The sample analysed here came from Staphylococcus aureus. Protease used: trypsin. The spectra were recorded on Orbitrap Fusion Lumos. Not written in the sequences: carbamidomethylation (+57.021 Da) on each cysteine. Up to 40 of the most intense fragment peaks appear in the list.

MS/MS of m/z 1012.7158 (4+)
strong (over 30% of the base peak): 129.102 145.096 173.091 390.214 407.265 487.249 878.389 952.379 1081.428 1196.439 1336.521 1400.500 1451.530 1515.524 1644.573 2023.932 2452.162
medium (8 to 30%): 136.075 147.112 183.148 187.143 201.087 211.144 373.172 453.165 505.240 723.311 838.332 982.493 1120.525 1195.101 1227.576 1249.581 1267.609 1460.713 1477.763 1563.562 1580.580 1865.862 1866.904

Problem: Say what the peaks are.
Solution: 147.112 y1; 390.214 y3; 505.240 y4; 723.311 y5; 838.332 y6; 952.379 y7; 1081.428 y8; 1196.439 y9; 1400.500 y11; 1515.524 y12; 1644.573 y13; 173.091 b2; 373.172 b4; 878.389 b8; 1120.525 b10; 1460.713 b13; 1866.904 b16; 982.493 b17²⁺; 129.102 y1-H2O; 1451.530 y12-CH4SO; 1580.580 y13-CH4SO; 145.096 a2; 183.148 internal PI-CO; 201.087 internal AE; 211.144 internal PI; 136.075 imm. Y

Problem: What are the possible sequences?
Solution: TAAEQVDYLEQLVDKYPIITIEDGM[Oxidation]DENDW[Dioxidation]DGWK
Probability correct: 90%

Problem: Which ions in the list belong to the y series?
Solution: y1, y3, y4, y5, y6, y7, y8, y9, y11, y12 and y13.